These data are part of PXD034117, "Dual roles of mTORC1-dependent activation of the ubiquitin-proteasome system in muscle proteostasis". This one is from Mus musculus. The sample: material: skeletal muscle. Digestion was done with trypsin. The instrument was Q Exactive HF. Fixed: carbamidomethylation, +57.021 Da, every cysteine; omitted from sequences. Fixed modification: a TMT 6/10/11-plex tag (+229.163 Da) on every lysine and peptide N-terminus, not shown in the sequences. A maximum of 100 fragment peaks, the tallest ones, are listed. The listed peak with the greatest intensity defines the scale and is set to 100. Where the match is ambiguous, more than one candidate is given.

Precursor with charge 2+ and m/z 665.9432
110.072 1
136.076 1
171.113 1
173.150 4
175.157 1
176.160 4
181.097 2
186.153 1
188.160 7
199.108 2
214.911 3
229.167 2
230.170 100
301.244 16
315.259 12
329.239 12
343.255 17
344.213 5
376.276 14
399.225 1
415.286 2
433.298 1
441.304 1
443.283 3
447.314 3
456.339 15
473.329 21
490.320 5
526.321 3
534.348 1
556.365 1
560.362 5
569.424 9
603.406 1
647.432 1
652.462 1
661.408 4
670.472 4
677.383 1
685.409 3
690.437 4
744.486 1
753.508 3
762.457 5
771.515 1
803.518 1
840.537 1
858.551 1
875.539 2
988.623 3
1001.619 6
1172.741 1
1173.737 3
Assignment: LLLTTSPK
Conf.: possible
Alternative assignments: LLLTTPSK (unlikely)
The peaks leave doubt about the order of one residue pair.
Labelled peaks under the best match: tag ion 230.170; y2 473.329; b1 343.255; b2 456.339; y1 376.276; a1 315.259; b3 569.424; y3 560.362; y5 762.457; y4 661.408; b4 670.472; y7 988.623; b5-H2O 753.508; y6 875.539; b4-H2O 652.462; b5 771.515; b6-H2O 840.537; b6 858.551
Another precursor seems to contribute: VPTISINK, 2+, precursor 665.43. Ions: y2 490.320; y3 603.406; y4 690.437; y5 803.518; y7 1001.619